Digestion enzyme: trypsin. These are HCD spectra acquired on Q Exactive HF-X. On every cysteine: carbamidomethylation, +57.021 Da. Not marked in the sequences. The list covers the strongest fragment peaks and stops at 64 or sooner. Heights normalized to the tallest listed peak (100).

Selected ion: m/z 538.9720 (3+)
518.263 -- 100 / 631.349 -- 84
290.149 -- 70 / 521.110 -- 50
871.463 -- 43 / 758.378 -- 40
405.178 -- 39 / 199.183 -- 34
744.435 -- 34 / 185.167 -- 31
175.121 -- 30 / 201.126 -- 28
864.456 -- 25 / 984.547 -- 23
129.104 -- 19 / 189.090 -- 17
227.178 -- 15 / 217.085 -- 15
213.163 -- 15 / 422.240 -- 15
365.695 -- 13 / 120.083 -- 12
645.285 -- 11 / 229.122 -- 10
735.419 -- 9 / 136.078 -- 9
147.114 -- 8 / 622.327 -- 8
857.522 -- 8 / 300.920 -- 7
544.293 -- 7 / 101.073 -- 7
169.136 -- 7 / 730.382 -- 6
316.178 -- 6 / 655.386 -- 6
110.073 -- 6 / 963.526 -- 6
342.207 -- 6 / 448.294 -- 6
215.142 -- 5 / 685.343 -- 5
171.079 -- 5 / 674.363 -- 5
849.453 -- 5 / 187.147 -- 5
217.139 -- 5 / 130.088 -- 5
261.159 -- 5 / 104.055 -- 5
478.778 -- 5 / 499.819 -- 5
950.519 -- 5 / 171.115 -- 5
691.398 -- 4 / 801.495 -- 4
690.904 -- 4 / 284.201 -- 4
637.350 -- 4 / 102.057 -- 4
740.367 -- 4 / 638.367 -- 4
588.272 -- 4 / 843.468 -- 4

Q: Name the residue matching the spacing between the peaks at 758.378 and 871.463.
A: The match is leucine or isoleucine (L/I): gap 113.085, residue mass 113.084.

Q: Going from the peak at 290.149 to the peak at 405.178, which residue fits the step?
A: Here the gap is 115.029, a match for aspartate (D) with its residue mass of 115.027.

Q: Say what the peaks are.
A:
y1 175.121
y2 290.149
y3 405.178
y4 518.263
y5 631.349
y5^2+ 316.178
y6 744.435
y7 857.522
b2 217.085
b5 588.272
b7 758.378
b8 871.463
b9 984.547
y12-18^2+ 690.904
y12-17^2+ 691.398
b7-18 740.367
a2 189.090
a7 730.382
a8 843.468
int. GI 171.115
int. IL-28 199.183
int. LD-28 201.126
int. IL 227.178
int. LD 229.122
int. GIL 284.201
int. ILD 342.207
Q immonium 101.073
E immonium 102.057

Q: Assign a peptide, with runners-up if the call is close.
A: SEQDKGILLILDDR
Posterior probability: 90%
Could also be: none

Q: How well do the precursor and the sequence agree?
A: Error +19.6 ppm vs. calculated m/z 538.9614.

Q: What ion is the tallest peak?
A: It is y4 at m/z 518.263: the last 4 residues (LDDR), charge 1+.

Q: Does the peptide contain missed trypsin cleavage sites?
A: 1 in total, after K5.